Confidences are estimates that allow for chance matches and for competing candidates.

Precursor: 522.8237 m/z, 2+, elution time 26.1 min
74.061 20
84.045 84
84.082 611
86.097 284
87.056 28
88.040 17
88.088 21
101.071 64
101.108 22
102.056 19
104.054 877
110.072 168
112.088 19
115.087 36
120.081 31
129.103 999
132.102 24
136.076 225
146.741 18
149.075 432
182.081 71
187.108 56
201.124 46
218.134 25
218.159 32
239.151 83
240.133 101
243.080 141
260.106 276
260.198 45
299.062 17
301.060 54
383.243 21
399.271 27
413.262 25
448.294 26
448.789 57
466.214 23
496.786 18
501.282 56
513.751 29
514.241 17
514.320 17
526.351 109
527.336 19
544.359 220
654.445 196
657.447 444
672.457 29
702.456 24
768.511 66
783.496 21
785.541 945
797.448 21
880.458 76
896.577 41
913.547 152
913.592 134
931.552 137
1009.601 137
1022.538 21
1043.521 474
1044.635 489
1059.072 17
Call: MQKIRQKL - 0.99
Theoretical neutral mass: 1043.6274 Da
Precursor mass error: +5.2 ppm
Share of listed intensity explained: 58%
Protein match: Probable rRNA-processing protein EBP2 (EBNA1BP2, Q99848)
Observed mass: 1043.633 Da
Order taken from the database: R5-Q6
Peak assignments: y1 132.102, y2 260.198, y4 544.359, y5 657.447, y6 785.541, y7 913.592, b2 260.106, b4 501.282, b7 913.547, y4-H2O 526.351, y4-NH3 527.336, y6-NH3 768.511, y7-NH3 896.577, y7-NH3^2 448.789, b2-NH3 243.080, parent 1044.635, int RQK 413.262, Q-NH3 immonium 84.045, K-NH3 immonium 84.082, L/I immonium 86.097, Q immonium 101.071, K immonium 101.108, M immonium 104.054, R-NH3 immonium 112.088

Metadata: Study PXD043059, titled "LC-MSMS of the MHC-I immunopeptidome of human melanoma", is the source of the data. Material from Homo sapiens was analysed. The sample: extract: MHC class I immunoprecipitated peptides. Protease digestion: not performed. Acquisition was done on orbitrap.